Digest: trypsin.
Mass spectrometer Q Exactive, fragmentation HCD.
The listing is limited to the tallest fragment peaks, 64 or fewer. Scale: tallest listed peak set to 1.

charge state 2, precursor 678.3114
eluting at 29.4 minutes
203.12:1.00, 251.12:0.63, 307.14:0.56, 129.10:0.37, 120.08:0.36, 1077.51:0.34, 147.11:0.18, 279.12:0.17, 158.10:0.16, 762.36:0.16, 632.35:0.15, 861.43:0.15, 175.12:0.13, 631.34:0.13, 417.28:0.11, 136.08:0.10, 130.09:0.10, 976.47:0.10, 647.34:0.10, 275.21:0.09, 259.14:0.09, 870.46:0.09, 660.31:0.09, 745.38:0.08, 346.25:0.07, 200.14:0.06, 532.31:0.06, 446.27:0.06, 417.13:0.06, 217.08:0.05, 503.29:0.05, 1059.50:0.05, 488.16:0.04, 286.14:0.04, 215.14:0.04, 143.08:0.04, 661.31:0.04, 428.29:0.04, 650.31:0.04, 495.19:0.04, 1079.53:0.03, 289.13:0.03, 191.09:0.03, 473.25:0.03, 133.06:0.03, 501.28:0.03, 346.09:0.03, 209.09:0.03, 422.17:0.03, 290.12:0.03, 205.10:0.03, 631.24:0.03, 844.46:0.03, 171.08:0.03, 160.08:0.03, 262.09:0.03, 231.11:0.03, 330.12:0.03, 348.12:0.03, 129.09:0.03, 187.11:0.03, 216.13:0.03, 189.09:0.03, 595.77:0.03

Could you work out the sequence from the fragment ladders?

The 2+ precursor ion, m/z 678.3114, has neutral mass 1354.608 Da.

y series from the C-terminal end, starting value H2O + H+ (19.018):
y1 147.11: +128.09 = K
y2 275.21: +128.10 = K
y3 346.25: +71.04 = A
y4 417.28: +71.03 = A
y5 532.31: +115.03 = D
y6 647.34: +115.03 = D
y7 762.36: +115.02 = D
y8 861.43: +99.07 = V
y9 976.47: +115.04 = D
y10 1077.51: +101.04 = T
MH+ - last y ion: 278.11 = a mass that would fit D + Y, or F + M

Beginning at a proton (1.007), read the b ions from the N-terminus:
b2 279.12: +278.11 = a mass that would fit F + M
b4 495.19: +216.07 = a mass that would fit D + T, or E + S

The steps fix [278.11 Da]TDVDDDAAKK, where a mass stands for residues that they leave open.

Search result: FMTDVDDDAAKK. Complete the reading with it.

- FM: calculated 278.109, observed 278.11
Calculated mass 1354.607 Da; observed 1354.608 Da.

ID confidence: almost certain
Ion assignments: {"F immonium": 120.08, "y1-H2O+": 129.10, "y1-NH3+": 130.09, "y1+": 147.11, "a2+": 251.12, "y2+": 275.21, "b2+": 279.12, "int DDD": 346.09, "y3+": 346.25, "int MTD": 348.12, "int DDDA": 417.13, "y4+": 417.28, "b4+": 495.19, "y5+": 532.31, "y11-H2O++": 595.77, "y6+": 647.34, "y7+": 762.36, "y8+": 861.43, "y9+": 976.47, "y10-H2O+": 1059.50, "y10+": 1077.51}